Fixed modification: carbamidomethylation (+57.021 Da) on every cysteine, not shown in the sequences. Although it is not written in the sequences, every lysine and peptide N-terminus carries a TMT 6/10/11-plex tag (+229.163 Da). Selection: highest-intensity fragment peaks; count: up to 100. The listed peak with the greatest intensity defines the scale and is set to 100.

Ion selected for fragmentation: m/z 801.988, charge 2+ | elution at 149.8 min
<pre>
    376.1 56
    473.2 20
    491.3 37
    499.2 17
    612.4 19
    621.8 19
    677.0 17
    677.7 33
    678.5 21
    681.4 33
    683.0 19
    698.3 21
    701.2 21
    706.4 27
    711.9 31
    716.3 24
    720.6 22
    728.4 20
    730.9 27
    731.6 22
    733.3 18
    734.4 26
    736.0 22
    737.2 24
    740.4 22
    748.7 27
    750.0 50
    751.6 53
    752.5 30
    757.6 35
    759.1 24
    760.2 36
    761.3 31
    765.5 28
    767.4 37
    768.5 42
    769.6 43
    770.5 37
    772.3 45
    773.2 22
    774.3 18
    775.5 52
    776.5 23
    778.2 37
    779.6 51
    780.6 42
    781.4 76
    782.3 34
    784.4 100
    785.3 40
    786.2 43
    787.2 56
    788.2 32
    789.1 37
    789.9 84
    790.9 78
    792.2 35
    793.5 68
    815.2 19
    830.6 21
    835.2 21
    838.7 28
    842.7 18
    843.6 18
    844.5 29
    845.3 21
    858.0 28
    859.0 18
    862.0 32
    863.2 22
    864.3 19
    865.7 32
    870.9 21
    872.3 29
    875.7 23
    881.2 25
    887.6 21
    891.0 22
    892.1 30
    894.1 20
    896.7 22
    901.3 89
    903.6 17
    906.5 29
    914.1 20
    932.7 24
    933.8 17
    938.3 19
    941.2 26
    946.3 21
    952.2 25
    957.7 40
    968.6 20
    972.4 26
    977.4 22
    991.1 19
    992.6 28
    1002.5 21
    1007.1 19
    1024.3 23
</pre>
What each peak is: y(1) 376.1, b(3) 499.2, b(4) 612.4, y(4) 681.4, y(5) 844.5
Proposed sequence: VVALFYFASK (strong, 90%)
Share of listed intensity explained: 5%; Backbone bonds with an ion: 5 of 9; Source protein: Apoptosis regulator BAX (BAX, Q07812); Measured neutral mass: 1601.961 Da; Order not shown by the fragments: V1-A3, F7-S9

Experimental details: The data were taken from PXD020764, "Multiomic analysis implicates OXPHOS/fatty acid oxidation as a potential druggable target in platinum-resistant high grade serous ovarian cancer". The sample derives from Homo sapiens. Conditions of this sample: material: cells; health: high grade serous ovarian cancer; extract: acetyl-lysine peptide enrichment (acetylome); multiplexed conditions: cell line pairs (platinum-sensitive and resistant), carboplatin 8 h, 24 h or vehicle, plus bridge channel. The protein sample was treated with trypsin for digestion. The peptide ions were fragmented by CID; the mass spectrometer was Orbitrap Fusion. Fragment tolerance: 0.5 m/z.